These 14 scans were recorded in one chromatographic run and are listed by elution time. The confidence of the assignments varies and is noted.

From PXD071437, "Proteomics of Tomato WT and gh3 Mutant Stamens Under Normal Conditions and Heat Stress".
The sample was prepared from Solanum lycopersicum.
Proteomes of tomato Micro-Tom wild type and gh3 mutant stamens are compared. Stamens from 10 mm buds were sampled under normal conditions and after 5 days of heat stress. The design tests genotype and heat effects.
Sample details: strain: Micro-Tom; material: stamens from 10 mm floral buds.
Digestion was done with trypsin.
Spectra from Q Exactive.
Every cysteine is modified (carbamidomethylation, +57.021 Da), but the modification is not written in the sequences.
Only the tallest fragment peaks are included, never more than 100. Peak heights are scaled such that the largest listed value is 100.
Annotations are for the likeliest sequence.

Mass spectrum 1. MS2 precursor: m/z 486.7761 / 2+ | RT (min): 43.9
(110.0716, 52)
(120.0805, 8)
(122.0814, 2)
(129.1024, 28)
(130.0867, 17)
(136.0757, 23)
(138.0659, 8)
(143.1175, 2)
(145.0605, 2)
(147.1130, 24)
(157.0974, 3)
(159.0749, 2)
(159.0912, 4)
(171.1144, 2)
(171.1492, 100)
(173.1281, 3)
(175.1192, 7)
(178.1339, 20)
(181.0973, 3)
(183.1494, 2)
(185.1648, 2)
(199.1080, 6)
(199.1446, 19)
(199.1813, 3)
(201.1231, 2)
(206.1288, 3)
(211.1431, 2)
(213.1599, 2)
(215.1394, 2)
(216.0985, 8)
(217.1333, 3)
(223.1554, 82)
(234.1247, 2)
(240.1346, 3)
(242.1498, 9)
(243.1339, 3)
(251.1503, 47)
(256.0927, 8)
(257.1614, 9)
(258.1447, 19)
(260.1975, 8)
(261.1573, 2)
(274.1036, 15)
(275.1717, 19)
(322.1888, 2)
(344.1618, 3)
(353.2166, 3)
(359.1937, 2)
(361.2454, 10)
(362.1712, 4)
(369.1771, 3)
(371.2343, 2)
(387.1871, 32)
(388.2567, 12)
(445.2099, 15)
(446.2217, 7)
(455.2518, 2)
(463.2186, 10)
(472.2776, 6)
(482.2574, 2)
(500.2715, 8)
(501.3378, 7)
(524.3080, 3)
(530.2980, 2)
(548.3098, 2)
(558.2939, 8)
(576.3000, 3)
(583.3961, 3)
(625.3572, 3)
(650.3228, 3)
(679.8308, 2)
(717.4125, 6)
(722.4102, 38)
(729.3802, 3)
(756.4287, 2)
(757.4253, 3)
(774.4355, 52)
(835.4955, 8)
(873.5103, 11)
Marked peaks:
- y1, 147.11
- y2, 260.20
- y3, 361.25
- y4, 524.31
- y5, 625.36
- y6, 722.41
- y7, 835.50
- b2, 251.15
- y1-H2O, 129.10
- y1-NH3, 130.09
- a2, 223.16
- int(PTY-H2O), 344.16
- int(PTY), 362.17
- int(PTYT), 463.22
- int(PTYTL), 576.30
- immonium H, 110.07
- immonium Y, 136.08
Match: HLPTYTLK - highly likely
Monoisotopic mass: 971.5440 Da
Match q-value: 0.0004
Another precursor seems to contribute: VVGSELIQK, 2+, precursor 486.79. Ions: b2 199.14, y2 275.17, y3 388.26, y4 501.34, y6 717.41, y7 774.44, y8 873.51

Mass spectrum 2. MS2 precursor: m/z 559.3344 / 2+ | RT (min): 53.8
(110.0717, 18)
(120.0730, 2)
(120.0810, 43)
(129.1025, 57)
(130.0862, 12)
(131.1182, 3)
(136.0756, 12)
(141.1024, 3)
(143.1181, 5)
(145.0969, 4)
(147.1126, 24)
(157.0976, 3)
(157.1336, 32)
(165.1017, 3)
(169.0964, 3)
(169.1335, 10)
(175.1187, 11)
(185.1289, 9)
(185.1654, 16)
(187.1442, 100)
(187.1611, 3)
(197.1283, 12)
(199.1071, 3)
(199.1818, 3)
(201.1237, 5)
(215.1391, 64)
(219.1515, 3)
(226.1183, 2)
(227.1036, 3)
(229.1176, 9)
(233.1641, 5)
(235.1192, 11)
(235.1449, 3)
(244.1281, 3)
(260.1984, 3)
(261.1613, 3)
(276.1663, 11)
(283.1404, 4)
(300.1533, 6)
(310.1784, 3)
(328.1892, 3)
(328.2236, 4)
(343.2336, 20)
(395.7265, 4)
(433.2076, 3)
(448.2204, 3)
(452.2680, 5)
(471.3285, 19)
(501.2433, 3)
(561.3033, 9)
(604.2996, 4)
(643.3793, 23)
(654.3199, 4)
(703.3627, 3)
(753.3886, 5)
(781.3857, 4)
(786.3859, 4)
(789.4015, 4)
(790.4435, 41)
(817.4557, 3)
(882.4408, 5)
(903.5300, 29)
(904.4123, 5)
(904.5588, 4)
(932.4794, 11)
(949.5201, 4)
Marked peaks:
- y1, 147.11
- y3, 343.23
- y4, 471.33
- y6, 643.38
- y7, 790.44
- y7²⁺, 395.73
- y8, 903.53
- y8²⁺, 452.27
- b2, 215.14
- b3, 328.22
- y1-H2O, 129.10
- y1-NH3, 130.09
- b2-H2O, 197.13
- a2, 187.14
- int(LF-CO), 233.16
- int(DK), 244.13
- int(LF), 261.16
- int(LFGD), 433.21
- int(FGDK), 448.22
- immonium F, 120.08
Match: TLLFGDKPVK - almost certain
Monoisotopic mass: 1116.6543 Da
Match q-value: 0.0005

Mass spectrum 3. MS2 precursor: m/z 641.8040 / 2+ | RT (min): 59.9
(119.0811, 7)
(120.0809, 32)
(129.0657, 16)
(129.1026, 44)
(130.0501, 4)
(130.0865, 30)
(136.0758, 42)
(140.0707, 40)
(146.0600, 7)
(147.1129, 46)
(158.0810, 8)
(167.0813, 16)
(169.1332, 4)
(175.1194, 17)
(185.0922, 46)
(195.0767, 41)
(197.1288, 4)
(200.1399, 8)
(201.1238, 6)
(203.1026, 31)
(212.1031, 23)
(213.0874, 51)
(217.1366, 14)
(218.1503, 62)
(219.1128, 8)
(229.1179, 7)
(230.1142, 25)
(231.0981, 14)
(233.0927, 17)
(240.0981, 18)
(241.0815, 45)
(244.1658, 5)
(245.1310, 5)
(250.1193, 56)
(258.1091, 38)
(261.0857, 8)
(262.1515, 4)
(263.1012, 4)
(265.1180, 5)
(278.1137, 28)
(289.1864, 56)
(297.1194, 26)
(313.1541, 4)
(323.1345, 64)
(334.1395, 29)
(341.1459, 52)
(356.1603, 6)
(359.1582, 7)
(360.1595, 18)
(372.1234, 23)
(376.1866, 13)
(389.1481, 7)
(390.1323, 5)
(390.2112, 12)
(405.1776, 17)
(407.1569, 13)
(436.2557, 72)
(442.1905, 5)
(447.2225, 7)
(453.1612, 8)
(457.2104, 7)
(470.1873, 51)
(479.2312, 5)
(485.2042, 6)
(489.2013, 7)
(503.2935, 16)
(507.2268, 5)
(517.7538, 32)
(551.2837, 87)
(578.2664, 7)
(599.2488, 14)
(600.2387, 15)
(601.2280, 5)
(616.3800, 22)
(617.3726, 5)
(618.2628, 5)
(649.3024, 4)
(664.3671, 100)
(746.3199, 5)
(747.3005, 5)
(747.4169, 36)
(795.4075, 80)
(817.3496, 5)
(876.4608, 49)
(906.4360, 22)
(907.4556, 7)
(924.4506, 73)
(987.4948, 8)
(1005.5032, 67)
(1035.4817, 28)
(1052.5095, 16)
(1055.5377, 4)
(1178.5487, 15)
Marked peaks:
- y1, 147.11
- y2, 218.15
- y3, 289.19
- y4, 436.26
- y5, 551.28
- y6, 664.37
- y7, 795.41
- y8, 924.45
- y9, 1052.51
- b2, 231.10
- b3, 359.16
- y1-H2O, 129.10
- y1-NH3, 130.09
- y2-H2O, 200.14
- y2-NH3, 201.12
- y8-H2O, 906.44
- y9-NH3, 1035.48
- y9-H2O²⁺, 517.75
- b2-H2O, 213.09
- b3-H2O, 341.15
- b4-H2O, 470.19
- b5-H2O, 601.23
- a2, 203.10
- int(TQ-H2O), 212.10
- int(ML-CO), 217.14
- int(FA), 219.11
- int(LD), 229.12
- int(TQ), 230.11
- int(QE-H2O), 240.10
- int(ML), 245.13
- int(QE), 258.11
- int(DF), 263.10
- int(DFA), 334.14
- int(MLD), 360.16
- int(LDF), 376.19
- int(QEM), 389.15
- int(DFAA), 405.18
- int(LDFA), 447.22
- int(EMLD), 489.20
- int(MLDF), 507.23
- immonium F, 120.08
Match: ETQEMLDFAAK - almost certain
Monoisotopic mass: 1281.5911 Da
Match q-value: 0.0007

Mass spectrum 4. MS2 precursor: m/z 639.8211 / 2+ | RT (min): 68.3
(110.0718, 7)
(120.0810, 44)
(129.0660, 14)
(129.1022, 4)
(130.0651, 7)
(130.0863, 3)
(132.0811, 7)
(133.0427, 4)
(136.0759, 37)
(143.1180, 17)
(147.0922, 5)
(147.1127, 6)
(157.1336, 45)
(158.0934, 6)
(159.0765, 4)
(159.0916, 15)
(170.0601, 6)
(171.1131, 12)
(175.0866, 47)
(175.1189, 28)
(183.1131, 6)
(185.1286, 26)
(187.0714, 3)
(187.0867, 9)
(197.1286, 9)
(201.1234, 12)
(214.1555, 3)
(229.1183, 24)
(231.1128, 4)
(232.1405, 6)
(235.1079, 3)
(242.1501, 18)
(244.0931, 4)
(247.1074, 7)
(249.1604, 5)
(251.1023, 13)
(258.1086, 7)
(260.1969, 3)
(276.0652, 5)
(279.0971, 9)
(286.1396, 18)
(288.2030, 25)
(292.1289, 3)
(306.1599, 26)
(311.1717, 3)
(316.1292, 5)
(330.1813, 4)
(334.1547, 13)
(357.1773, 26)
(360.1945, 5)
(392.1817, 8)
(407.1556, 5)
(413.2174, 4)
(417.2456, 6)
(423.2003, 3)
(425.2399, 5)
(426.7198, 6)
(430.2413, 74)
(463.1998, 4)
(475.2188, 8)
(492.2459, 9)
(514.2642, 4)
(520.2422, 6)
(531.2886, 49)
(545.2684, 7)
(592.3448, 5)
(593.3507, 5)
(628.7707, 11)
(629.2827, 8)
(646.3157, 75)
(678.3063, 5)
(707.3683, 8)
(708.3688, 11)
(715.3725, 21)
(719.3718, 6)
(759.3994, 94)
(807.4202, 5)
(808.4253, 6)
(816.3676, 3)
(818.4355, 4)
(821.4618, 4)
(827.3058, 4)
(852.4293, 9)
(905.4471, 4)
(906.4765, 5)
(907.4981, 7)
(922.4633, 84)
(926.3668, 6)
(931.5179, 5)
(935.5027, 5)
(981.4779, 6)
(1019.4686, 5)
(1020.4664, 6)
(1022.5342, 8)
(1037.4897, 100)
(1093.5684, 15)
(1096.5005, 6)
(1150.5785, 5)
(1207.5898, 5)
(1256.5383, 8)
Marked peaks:
- y1, 175.12
- y2, 288.20
- y3, 417.25
- y4, 531.29
- y5, 646.32
- y6, 759.40
- y7, 922.46
- y8, 1037.49
- y9, 1150.58
- y10, 1207.59
- b2, 129.07
- b3, 242.15
- b4, 357.18
- b5, 520.24
- y1-NH3, 158.09
- y4-NH3, 514.26
- y5-NH3, 629.28
- y8-NH3, 1020.47
- a3, 214.16
- a5, 492.25
- int(GL-CO), 143.12
- int(GL), 171.11
- int(LD-CO), 201.12
- int(LD), 229.12
- int(NE), 244.09
- int(DY-CO), 251.10
- int(DY), 279.10
- int(GLD), 286.14
- int(LDY), 392.18
- immonium Y, 136.08
Match: AGLDYLDNELR - almost certain
Monoisotopic mass: 1277.6252 Da
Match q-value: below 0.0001

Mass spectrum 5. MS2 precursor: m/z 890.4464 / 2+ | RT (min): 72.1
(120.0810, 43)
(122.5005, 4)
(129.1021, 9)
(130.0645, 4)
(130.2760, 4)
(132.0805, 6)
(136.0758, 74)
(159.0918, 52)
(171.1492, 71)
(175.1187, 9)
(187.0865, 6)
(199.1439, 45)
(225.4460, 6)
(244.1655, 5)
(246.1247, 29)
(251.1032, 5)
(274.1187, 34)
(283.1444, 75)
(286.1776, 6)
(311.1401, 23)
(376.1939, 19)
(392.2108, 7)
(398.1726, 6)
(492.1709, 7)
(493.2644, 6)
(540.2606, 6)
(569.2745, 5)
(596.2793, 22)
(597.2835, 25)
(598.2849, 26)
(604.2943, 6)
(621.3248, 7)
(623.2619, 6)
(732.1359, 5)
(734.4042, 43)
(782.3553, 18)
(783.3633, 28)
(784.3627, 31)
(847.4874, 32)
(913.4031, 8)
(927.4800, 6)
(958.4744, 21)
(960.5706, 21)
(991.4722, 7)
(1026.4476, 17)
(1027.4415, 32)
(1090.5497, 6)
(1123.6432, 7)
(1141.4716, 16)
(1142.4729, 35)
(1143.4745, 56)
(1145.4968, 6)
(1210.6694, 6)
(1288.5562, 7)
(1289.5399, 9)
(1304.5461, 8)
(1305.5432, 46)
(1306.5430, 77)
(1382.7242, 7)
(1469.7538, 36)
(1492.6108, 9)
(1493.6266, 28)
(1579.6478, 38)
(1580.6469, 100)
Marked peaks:
- y4, 392.21
- y5, 493.26
- y6, 621.32
- y7, 734.40
- y8, 847.49
- y9, 960.57
- y10, 1123.64
- y11, 1210.67
- y13, 1382.72
- y14, 1469.75
- b2, 311.14
- b3, 398.17
- y1-H2O, 129.10
- y6-NH3, 604.29
- a2, 283.14
- immonium F, 120.08
- immonium Y, 136.08
Match: FYSGDSYIILQTTSGK - almost certain
Monoisotopic mass: 1778.8727 Da
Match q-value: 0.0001

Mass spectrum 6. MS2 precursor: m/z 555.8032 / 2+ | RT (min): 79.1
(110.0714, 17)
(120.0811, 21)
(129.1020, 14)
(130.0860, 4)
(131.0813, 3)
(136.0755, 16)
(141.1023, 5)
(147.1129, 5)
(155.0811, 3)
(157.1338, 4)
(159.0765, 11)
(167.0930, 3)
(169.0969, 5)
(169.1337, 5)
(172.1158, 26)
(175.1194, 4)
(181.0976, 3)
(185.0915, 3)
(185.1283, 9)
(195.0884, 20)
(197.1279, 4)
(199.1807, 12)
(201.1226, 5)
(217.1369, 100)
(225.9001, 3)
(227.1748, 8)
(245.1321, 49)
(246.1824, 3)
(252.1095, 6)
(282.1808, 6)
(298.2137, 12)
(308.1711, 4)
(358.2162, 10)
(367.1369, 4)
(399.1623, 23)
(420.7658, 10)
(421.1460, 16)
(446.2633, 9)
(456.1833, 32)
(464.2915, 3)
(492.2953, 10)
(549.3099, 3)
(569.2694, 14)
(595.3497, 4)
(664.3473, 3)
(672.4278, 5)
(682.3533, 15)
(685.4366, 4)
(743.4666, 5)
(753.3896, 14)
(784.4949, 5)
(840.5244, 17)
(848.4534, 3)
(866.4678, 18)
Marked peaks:
- y4, 399.16
- y5, 456.18
- y6, 569.27
- y7, 682.35
- y8, 753.39
- y9, 866.47
- b2, 245.13
- b3, 358.22
- y7-H2O, 664.35
- a2, 217.14
- int(LA-CO), 157.13
- int(GH-CO), 167.09
- int(LA), 185.13
- int(GH), 195.09
- int(LL-CO), 199.18
- int(LL), 227.17
- int(GHG), 252.11
- int(LLA), 298.21
- int(IGH), 308.17
- int(GHGD), 367.14
- immonium H, 110.07
Match: MLLALIGHGDA - almost certain
Monoisotopic mass: 1109.5903 Da
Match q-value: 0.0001
Another precursor seems to contribute: TGLPALIAEVK, 2+, precursor 556.34. Ions: y1 147.11, b2 159.08, y2 246.18, y4 446.26, y6 672.43, y7 743.47, y8 840.52

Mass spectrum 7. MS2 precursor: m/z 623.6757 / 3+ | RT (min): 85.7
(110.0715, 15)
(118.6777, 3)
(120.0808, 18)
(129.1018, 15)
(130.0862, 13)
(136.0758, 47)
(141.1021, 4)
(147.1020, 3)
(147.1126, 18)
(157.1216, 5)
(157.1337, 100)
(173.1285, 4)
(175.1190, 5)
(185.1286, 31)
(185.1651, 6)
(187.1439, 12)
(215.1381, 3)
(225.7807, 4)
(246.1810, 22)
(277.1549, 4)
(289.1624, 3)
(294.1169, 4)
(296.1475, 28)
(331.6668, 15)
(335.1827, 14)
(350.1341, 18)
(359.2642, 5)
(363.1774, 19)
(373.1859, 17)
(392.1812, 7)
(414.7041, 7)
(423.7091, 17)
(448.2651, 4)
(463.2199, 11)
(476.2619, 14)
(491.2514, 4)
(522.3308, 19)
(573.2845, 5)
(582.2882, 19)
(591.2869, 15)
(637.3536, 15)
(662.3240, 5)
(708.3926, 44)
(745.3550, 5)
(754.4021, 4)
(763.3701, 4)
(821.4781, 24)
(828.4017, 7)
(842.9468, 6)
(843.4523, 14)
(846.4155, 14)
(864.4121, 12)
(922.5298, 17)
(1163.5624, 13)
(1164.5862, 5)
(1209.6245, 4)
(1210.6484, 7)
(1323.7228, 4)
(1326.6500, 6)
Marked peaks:
- y1, 147.11
- y2, 246.18
- y3, 359.26
- y4, 522.33
- y5, 637.35
- y6, 708.39
- y7, 821.48
- y8, 922.53
- y11, 1209.62
- y16²⁺, 842.95
- b2, 185.13
- y1-H2O, 129.10
- y1-NH3, 130.09
- a2, 157.13
- int(TL-CO), 187.14
- int(TL), 215.14
- int(YL), 277.15
- int(ADY), 350.13
- int(PAGH), 363.18
- int(DYL), 392.18
- int(LADY), 463.22
- int(PAGHL), 476.26
- int(DYLV), 491.25
- int(PAGHLD), 591.29
- immonium H, 110.07
- immonium Y, 136.08
Match: ALPAGHLDATTLADYLVK - almost certain
Monoisotopic mass: 1868.0044 Da
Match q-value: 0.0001

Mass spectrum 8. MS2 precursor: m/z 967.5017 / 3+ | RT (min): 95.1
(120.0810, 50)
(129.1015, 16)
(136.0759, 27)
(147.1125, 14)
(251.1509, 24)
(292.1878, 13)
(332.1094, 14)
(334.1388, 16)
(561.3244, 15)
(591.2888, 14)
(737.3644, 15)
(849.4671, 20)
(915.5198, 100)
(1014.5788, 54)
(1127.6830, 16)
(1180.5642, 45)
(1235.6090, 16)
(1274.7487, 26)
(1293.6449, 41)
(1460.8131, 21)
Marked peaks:
- y1, 147.11
- y5, 561.32
- y8, 915.52
- y9, 1014.58
- y10, 1127.68
- y11, 1274.75
- y13, 1460.81
- b2, 251.15
- b9, 849.47
- b12, 1180.56
- b13, 1293.64
- y1-H2O, 129.10
- int(SDE), 332.11
- int(FGE), 334.14
- immonium F, 120.08
Match: HLVGGSANISDEIFGEFIVPEKAETLK - highly likely
Monoisotopic mass: 2899.4967 Da
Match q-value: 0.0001

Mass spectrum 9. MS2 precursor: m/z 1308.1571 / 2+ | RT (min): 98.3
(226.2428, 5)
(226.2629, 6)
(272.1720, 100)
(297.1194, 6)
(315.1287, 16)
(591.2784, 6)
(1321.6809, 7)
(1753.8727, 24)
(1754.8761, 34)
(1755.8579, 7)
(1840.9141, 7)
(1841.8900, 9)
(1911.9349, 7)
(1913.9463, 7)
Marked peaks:
- y2, 272.17
- y13, 1321.68
- y17, 1753.87
- y18, 1840.91
- y19, 1911.93
- b3, 315.13
- b5, 591.28
- b3-H2O, 297.12
- y17 iso1, 1754.88
Match: EGQIYLASPYTAAASALTGYVTDPR - highly likely
Monoisotopic mass: 2614.2915 Da
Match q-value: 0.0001

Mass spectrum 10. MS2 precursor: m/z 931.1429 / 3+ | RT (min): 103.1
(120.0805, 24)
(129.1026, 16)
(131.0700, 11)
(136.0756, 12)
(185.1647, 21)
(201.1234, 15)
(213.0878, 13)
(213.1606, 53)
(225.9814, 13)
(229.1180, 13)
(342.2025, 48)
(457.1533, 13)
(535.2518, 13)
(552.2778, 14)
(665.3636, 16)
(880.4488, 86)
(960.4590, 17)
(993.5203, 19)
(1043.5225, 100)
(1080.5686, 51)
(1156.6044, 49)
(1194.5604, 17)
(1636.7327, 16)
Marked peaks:
- y4, 552.28
- y5, 665.36
- y8, 880.45
- y10, 1080.57
- b2, 213.16
- b3, 342.20
- y1-H2O, 129.10
- y4-NH3, 535.25
- a2, 185.16
- int(IS), 201.12
- int(VE), 229.12
- immonium F, 120.08
- immonium Y, 136.08
Match: IVEVGTFDKLM[+15.9949]DYAISLGASINQYK - highly likely
Monoisotopic mass: 2790.4150 Da
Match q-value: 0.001

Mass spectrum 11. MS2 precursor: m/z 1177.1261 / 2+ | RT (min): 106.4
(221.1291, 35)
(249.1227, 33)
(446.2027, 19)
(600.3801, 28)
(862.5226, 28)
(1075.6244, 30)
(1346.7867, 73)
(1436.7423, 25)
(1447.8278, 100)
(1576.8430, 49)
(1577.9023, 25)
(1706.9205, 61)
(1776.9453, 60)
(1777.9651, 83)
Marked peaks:
- y5, 600.38
- y7, 862.52
- y9, 1075.62
- y12, 1346.79
- y13, 1447.83
- y14, 1576.84
- y16, 1776.95
- b2, 249.12
- b4-H2O, 446.20
- a2, 221.13
Match: TFSQIAEETGLTNVYVAQLLR - highly likely
Monoisotopic mass: 2352.2325 Da
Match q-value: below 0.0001

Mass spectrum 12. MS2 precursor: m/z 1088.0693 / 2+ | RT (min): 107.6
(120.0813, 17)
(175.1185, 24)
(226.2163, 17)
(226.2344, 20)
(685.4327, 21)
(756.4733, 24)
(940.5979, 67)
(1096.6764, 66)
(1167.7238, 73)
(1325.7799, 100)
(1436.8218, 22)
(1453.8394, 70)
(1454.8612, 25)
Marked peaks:
- y1, 175.12
- y7, 685.43
- y8, 756.47
- y10, 940.60
- y12, 1096.68
- y13, 1167.72
- y15, 1325.78
- y16, 1453.84
- y16-NH3, 1436.82
- immonium F, 120.08
Match: MFNDDVQGTAGVAIAGLLGAVR - highly likely
Monoisotopic mass: 2174.1154 Da
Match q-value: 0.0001

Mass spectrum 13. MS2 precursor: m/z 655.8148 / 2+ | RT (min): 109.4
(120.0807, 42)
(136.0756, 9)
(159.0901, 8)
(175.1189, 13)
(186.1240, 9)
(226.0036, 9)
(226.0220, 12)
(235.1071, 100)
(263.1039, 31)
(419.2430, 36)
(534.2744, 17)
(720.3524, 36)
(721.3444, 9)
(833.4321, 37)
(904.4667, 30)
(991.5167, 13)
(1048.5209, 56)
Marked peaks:
- y1, 175.12
- y3, 419.24
- y4, 534.27
- y5, 720.35
- y6, 833.43
- y7, 904.47
- y8, 991.52
- y9, 1048.52
- b2, 263.10
- a2, 235.11
- immonium F, 120.08
- immonium W, 159.09
Match: DFGSALWDMIR - more likely than not; else DFGSALWDMLR - less likely

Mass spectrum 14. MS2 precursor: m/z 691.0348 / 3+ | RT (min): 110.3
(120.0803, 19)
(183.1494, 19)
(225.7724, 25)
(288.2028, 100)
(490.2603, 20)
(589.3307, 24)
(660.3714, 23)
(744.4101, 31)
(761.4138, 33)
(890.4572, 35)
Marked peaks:
- y2, 288.20
- y4, 490.26
- y5, 589.33
- y6, 660.37
- y7, 761.41
- y8, 890.46
Match: DKVPAEVVTEIETAVSDLR - highly likely
Monoisotopic mass: 2070.0845 Da
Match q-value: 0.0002